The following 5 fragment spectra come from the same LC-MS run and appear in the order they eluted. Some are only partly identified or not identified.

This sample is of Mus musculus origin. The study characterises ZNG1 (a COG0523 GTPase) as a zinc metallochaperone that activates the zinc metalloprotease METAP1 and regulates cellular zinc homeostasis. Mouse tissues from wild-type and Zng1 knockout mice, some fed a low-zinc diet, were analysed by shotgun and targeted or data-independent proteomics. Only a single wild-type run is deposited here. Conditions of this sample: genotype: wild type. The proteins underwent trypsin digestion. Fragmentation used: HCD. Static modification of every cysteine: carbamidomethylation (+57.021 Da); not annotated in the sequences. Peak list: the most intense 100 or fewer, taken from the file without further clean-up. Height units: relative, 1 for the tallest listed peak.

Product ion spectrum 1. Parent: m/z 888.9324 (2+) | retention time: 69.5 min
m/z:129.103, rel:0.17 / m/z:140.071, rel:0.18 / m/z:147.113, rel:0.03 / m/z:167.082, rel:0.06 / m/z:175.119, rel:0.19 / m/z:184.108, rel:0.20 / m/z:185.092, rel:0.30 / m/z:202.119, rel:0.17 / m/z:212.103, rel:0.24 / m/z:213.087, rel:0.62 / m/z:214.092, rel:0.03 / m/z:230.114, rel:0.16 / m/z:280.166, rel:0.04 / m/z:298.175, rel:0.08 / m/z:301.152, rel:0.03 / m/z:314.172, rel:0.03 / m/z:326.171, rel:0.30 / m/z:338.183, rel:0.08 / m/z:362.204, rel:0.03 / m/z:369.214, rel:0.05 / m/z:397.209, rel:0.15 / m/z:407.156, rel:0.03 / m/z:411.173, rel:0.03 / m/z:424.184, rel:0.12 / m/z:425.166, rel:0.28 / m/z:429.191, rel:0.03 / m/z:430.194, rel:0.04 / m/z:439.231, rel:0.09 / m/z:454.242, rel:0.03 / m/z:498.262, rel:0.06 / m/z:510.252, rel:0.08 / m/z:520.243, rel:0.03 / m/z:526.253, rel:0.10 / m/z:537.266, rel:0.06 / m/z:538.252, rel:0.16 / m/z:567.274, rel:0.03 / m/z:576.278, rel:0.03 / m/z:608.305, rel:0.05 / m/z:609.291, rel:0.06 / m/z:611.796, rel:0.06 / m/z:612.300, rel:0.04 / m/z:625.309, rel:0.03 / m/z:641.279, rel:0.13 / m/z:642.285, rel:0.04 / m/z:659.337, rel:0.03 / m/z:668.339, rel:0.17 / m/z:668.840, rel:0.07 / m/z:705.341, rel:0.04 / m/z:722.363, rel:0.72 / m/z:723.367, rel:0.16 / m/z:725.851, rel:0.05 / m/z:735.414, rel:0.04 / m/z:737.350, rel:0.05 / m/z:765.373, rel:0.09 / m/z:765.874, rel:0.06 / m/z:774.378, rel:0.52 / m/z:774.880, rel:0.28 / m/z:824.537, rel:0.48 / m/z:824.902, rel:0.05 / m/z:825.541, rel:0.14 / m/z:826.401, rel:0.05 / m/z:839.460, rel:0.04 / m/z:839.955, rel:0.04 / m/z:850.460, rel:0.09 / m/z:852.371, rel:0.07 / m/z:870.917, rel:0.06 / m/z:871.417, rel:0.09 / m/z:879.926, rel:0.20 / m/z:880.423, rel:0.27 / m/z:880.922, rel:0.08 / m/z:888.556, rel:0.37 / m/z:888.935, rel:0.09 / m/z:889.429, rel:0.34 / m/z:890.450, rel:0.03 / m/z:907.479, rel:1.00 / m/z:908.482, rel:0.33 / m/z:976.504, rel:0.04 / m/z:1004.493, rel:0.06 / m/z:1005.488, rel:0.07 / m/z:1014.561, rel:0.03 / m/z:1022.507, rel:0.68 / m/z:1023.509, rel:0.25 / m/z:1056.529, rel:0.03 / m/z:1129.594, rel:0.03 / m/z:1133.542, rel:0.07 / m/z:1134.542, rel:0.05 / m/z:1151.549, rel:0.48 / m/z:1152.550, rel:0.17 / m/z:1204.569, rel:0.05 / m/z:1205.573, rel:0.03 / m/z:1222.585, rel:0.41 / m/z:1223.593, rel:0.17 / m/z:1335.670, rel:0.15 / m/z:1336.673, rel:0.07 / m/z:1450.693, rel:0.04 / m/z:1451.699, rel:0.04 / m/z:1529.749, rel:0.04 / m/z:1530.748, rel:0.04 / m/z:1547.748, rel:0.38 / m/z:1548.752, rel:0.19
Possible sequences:
- QTPDLAEN(deam)GKPWTYR	very high
Formula: C79H117N21O26
Neutral mass: 1775.850 Da
Peak assignments:
y1 175.119
a2 202.119
b2-H2O 212.103
b2-NH3 213.087
b2-NH3 iso1 214.092
b2 230.114
int. N(deam)GK 301.152
int. LAE 314.172
int. PDL 326.171
y2 338.183
int. PDLA 397.209
b4-H2O 424.184
b4-NH3 425.166
int. EN(deam)GK 430.194
y3 439.231
y7++ 454.242
int. PDLAE 526.253
b5-H2O 537.266
b5-NH3 538.252
y9-H2O++ 567.274
y9++ 576.278
b6-H2O 608.305
b6-NH3 609.291
y10++ 611.796
y10++ iso1 612.300
y4 625.309
int. PDLAEN(deam) 641.279
int. PDLAEN(deam) iso1 642.285
y11-H2O++ 659.337
y11++ 668.339
y11++ iso1 668.840
y5-NH3 705.341
y5 722.363
y5 iso1 723.367
y12++ 725.851
b7-H2O 737.350
y13-H2O++ 765.373
y13-H2O++ iso1 765.874
y13++ 774.378
y13++ iso1 774.880
y14++ 824.902
y6 850.460
b8-H2O 852.371
prec-H2O++ 879.926
prec-NH3++ 880.423
prec-NH3++ iso1 880.922
prec++ 888.935
y7 907.479
y7 iso1 908.482
y8-H2O 1004.493
y8-NH3 1005.488
y8 1022.507
y8 iso1 1023.509
y9-H2O 1133.542
y9-H2O iso1 1134.542
y9 1151.549
y9 iso1 1152.550
y10-H2O 1204.569
y10-H2O iso1 1205.573
y10 1222.585
y10 iso1 1223.593
y11 1335.670
y11 iso1 1336.673
y12 1450.693
y12 iso1 1451.699
y13-H2O 1529.749
y13-H2O iso1 1530.748
y13 1547.748
y13 iso1 1548.752

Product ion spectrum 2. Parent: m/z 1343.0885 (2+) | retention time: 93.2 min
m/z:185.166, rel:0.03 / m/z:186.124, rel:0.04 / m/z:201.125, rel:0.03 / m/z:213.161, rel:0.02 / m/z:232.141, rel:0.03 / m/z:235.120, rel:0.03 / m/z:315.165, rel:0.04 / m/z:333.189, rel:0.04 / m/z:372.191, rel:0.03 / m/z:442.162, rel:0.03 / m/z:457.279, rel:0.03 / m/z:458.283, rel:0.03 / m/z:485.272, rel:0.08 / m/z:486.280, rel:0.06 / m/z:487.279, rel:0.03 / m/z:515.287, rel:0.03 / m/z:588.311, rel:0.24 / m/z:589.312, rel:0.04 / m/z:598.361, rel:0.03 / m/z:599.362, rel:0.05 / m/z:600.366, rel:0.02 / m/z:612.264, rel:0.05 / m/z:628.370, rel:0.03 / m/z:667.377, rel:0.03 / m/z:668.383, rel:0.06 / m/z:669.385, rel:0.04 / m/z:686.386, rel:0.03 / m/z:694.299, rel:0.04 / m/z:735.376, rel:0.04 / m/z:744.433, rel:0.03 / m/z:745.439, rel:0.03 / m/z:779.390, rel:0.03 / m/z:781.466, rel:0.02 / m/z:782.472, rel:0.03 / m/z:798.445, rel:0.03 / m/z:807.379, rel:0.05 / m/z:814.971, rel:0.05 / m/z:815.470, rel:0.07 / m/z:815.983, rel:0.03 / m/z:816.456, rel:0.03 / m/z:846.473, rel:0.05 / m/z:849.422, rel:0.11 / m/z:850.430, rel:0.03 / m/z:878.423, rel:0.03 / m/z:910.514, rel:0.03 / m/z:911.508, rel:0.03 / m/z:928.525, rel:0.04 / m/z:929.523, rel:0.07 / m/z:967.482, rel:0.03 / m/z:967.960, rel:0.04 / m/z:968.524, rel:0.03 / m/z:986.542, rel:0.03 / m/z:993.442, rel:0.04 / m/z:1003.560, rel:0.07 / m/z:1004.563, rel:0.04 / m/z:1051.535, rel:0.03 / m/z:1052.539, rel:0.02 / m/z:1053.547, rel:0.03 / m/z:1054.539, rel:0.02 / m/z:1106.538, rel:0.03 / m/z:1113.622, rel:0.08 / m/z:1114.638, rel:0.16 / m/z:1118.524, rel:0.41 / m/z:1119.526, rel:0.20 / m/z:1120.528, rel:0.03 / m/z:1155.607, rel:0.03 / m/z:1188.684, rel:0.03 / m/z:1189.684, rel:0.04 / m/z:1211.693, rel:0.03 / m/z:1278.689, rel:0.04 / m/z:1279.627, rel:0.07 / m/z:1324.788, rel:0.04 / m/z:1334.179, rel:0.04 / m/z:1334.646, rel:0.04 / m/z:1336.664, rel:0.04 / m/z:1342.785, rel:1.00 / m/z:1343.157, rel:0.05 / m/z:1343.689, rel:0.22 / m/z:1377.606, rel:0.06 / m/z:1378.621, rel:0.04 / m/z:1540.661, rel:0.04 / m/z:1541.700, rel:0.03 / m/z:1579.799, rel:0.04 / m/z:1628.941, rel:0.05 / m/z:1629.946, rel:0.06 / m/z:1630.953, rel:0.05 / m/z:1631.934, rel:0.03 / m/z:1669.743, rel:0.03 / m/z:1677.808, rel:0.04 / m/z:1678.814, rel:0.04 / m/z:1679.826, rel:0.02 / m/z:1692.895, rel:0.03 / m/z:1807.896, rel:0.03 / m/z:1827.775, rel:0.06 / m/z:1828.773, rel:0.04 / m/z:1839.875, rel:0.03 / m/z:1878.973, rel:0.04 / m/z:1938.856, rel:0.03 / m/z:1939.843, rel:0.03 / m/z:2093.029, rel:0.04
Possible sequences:
- EGADSLGVQGTEYGSDPGDNFPGTTGR with an M+1 precursor	high
Formula: C111H166N32O46
Neutral mass: 2684.162 Da (M+1 peak)
Peak assignments:
y2 232.141
y3 333.189
b5-H2O 442.162
y6 588.311
y6 iso1 589.312
b7-H2O 612.264
y7 735.376
y8 849.422
y8 iso1 850.430
y11 1118.524
y11 iso1 1119.526
y11 iso2 1120.528
y14 1377.606
y14 iso1 1378.621
y15 1540.661
y16 1669.743
y18 1827.775
y18 iso1 1828.773

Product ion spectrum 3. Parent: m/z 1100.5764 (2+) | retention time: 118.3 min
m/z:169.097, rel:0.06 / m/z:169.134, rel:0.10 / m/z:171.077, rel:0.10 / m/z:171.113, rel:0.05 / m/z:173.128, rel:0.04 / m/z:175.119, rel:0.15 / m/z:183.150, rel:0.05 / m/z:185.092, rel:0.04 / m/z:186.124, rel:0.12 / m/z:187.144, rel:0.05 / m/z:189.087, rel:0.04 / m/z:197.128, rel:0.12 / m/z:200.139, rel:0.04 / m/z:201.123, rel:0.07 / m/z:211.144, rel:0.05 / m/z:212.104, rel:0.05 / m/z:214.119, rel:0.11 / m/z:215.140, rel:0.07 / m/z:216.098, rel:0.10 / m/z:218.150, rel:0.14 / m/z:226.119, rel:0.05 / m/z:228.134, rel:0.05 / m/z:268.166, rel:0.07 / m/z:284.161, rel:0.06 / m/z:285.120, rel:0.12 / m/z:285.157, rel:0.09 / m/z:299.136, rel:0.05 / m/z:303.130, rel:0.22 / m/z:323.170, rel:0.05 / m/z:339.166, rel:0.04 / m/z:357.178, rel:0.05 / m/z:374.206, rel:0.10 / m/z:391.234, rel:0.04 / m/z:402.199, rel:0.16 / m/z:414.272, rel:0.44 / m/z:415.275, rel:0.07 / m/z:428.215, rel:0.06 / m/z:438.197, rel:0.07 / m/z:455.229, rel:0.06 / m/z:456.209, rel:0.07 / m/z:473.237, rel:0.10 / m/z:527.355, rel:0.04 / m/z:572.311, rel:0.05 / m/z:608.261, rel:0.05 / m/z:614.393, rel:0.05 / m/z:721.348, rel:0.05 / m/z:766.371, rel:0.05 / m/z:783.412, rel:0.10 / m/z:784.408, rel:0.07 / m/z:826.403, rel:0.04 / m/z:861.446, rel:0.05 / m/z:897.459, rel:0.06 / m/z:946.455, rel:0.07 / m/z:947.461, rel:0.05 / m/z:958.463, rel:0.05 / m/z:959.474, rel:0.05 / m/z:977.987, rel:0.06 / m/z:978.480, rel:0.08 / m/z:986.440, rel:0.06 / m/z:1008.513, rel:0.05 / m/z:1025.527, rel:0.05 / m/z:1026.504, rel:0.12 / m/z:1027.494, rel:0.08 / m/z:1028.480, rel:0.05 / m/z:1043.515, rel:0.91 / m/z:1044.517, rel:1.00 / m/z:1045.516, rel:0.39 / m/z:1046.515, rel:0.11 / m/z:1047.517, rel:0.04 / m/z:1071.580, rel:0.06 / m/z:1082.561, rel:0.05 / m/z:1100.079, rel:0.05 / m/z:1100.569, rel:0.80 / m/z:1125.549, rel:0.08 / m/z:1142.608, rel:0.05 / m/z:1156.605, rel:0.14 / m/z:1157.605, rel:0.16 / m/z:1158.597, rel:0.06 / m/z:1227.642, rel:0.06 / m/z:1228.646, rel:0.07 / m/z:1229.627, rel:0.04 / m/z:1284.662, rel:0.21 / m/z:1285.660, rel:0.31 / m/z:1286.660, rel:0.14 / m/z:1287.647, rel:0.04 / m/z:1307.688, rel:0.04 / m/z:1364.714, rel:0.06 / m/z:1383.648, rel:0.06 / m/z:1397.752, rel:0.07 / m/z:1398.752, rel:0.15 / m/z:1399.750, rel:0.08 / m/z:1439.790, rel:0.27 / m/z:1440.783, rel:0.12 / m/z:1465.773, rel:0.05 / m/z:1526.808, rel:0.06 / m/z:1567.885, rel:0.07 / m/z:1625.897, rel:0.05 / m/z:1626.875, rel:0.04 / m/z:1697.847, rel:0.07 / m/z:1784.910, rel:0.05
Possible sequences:
- TLSLSGN(deam)QLGALPPQLCCLR with an M+1 precursor	low
- TLSLSGNQ(deam)LGALPPQLCCLR with an M+1 precursor	very low
- TLSLSGNQLGALPPQLCCLR with an M+2 precursor	very low
Neutral mass: 2199.138 Da (M+1 peak)
Peak assignments (best match):
y1 175.119
a2 187.144
b2-H2O 197.128
b2 215.140
b3-H2O 284.161
int. PPQ 323.170
int. N(deam)QL 357.178
y4 608.261
y5 721.348
b9-H2O 897.459
y7 946.455
y7 iso1 947.461
b11-H2O 1025.527
b11-NH3 1026.504
y8 1043.515
y8 iso1 1044.517
y8 iso2 1045.516
y8 iso3 1046.515
b12 1156.605
b12 iso1 1157.605
y10 1227.642
y10 iso1 1228.646
y11 1284.662
y11 iso1 1285.660
y11 iso2 1286.660
y12 1397.752
y12 iso1 1398.752
y12 iso2 1399.750
y15 1697.847
y16 1784.910

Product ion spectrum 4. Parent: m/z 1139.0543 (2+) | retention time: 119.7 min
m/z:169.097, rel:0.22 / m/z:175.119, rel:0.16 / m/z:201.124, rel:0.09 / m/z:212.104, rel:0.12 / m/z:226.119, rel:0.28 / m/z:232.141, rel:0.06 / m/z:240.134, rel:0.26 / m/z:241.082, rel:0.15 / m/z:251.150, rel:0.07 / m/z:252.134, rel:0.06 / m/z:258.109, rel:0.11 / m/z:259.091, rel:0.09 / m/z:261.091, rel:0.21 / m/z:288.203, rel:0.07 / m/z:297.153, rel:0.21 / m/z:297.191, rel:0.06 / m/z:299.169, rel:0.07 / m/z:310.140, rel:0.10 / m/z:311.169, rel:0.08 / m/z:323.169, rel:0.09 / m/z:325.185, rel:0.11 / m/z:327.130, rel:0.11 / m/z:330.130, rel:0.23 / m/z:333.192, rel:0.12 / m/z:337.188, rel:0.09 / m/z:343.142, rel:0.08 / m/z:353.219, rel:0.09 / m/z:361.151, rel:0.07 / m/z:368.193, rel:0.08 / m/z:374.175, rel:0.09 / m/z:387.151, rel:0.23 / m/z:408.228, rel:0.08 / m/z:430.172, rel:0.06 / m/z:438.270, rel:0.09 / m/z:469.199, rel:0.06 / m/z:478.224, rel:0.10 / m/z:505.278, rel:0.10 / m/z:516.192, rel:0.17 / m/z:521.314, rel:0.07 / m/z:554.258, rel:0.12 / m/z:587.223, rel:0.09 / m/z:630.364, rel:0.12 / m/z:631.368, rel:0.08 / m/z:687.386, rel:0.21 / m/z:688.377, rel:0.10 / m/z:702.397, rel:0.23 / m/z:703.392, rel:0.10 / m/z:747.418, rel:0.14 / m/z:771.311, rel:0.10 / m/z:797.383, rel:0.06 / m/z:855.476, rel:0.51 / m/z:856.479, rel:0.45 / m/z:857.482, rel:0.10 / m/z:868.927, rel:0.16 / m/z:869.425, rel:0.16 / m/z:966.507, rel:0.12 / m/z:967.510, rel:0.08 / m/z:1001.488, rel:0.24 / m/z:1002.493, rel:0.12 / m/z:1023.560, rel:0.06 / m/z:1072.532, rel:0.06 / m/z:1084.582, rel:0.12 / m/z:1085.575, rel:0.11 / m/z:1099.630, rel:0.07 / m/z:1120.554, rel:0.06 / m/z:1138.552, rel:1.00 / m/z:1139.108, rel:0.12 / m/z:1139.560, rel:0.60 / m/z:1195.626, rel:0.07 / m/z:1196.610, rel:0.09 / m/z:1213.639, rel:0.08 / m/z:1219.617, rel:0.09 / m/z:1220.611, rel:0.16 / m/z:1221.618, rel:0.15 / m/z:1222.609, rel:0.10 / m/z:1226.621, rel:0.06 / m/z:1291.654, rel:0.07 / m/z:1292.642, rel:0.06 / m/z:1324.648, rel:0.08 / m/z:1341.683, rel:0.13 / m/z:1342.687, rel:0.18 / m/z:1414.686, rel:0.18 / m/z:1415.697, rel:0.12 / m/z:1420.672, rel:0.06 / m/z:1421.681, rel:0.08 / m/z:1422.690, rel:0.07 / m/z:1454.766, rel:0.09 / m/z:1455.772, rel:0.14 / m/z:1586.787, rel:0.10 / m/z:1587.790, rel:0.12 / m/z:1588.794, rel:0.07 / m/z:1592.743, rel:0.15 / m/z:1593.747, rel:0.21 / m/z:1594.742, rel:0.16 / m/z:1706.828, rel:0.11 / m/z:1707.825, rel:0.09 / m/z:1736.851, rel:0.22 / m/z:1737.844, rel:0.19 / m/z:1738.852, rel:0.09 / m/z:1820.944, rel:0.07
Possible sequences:
- MELSCSLLEQ(deam)TQPAGPSLWK with an M+1 precursor	moderate
- MELSCSLLEQTQ(deam)PAGPSLWK with an M+1 precursor	very low
- MELSCSLLEQTQPAGPSLWK with an M+2 precursor	very low
Neutral mass: 2276.094 Da (M+1 peak)
Peak assignments (best match):
int. PAG 226.119
b2 261.091
y2 333.192
b3 374.175
y5 630.364
y5 iso1 631.368
y6 687.386
y8 855.476
y8 iso1 856.479
y8 iso2 857.482
y9-NH3 966.507
y9-NH3 iso1 967.510
y10 1084.582
prec++ 1138.552
y11-H2O 1195.626
y11-NH3 1196.610
y11 1213.639
y12-H2O 1324.648

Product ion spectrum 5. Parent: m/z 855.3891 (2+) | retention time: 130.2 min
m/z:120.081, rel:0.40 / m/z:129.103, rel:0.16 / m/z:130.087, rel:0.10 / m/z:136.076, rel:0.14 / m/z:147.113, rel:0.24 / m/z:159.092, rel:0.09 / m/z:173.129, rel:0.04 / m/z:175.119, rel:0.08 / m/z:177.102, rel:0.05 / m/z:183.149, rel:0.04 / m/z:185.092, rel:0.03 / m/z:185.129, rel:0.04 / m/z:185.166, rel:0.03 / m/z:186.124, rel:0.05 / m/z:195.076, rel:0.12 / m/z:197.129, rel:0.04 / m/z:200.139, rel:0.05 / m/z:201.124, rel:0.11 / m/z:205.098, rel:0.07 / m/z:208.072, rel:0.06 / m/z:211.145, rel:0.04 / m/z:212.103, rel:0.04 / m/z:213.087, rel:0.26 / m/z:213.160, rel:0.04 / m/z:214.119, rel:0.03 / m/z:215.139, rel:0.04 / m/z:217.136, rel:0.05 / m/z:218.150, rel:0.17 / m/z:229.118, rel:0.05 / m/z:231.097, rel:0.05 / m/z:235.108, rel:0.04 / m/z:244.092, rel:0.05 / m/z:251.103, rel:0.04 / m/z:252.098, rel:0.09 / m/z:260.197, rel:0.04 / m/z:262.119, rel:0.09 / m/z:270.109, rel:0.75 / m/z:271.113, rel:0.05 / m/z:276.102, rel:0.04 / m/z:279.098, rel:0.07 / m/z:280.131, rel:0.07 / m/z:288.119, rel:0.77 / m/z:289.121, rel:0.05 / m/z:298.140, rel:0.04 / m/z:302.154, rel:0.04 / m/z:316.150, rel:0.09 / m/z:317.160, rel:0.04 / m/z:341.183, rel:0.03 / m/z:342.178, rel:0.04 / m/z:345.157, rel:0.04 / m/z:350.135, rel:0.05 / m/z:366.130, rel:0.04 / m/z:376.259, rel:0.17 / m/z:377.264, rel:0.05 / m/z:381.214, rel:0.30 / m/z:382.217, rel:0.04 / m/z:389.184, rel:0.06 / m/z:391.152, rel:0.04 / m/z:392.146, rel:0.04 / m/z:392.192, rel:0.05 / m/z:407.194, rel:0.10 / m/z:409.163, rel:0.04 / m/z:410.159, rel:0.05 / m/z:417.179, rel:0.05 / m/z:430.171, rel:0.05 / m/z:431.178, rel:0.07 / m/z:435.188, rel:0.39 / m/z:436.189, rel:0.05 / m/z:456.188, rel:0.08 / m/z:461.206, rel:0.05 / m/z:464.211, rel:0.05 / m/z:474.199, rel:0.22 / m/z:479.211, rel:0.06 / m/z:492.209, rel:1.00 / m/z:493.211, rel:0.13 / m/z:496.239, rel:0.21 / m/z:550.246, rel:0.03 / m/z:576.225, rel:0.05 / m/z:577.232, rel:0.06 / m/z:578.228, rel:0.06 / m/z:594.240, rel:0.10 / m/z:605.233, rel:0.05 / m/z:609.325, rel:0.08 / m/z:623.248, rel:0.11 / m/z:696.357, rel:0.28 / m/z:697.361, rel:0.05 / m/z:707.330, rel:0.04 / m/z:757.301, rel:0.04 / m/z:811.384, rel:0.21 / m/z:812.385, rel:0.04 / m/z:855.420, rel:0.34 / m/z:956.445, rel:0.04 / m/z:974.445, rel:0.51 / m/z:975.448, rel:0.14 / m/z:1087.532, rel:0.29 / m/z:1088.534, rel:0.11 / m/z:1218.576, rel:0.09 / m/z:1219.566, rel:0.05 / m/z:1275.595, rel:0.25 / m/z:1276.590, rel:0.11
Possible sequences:
- (fo)-TTGFGMIYDSLDYAK	high
Formula: C77H112N16O26S
Neutral mass: 1708.764 Da
Peak assignments:
immonium F 120.081
y1-H2O 129.103
y1-NH3 130.087
immonium Y 136.076
y1 147.113
int. GF-CO 177.102
y2-H2O 200.139
y2-NH3 201.124
int. GF 205.098
b2-H2O 213.087
y2 218.150
int. LD 229.118
b2 231.097
int. YA 235.108
int. YD-CO 251.103
int. GFG 262.119
b3-H2O 270.109
b3-H2O iso1 271.113
int. YD 279.098
b3 288.119
b3 iso1 289.121
int. DSL-H2O 298.140
int. GMI 302.154
int. DSL 316.150
int. DYA 350.135
int. YDS 366.130
y3 381.214
y3 iso1 382.217
a4 407.194
b4-H2O 417.179
int. DSLD 431.178
b4 435.188
b4 iso1 436.189
a5 464.211
b5-H2O 474.199
y4-NH3 479.211
b5 492.209
b5 iso1 493.211
y4 496.239
y5 609.325
b6 623.248
y6 696.357
y6 iso1 697.361
y7 811.384
y7 iso1 812.385
y8-H2O 956.445
y8 974.445
y8 iso1 975.448
y9 1087.532
y9 iso1 1088.534
y10 1218.576
y11 1275.595
y11 iso1 1276.590